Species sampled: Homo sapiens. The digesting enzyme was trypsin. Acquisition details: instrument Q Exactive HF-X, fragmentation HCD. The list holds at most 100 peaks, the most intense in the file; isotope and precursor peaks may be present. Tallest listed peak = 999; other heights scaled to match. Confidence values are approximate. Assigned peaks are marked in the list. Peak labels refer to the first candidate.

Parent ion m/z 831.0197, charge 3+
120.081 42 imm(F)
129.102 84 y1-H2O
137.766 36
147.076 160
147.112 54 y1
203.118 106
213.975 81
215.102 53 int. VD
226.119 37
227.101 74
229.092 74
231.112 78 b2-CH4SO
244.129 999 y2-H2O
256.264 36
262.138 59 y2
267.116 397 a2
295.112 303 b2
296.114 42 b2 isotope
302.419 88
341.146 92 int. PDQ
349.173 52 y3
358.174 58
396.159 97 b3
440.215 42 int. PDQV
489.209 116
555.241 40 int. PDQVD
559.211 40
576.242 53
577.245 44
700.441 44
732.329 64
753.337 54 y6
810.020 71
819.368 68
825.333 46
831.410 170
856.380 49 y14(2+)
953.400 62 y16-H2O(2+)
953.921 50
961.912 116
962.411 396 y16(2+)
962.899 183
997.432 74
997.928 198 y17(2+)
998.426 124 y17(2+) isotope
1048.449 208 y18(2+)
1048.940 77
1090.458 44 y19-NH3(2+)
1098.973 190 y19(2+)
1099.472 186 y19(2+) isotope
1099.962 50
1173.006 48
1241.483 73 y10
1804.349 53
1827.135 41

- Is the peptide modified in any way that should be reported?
  Yes, it carries oxidation on M1 and deamidation on N20.

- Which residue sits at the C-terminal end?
  It is lysine (K).

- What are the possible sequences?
  M[+15.9949]FTTAPDQVDKEDEDFQESN[+0.9840]K (confidence 0.98)

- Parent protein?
  Ceruloplasmin (CP, P00450), residues 599 to 619.

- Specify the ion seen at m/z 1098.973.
  m/z 1098.973 is y19(2+): the last 19 residues (TTAPDQVDKEDEDFQESNK), charge 2+.

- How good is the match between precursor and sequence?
  m/z (calc) = 831.0200; error = -0.3 ppm.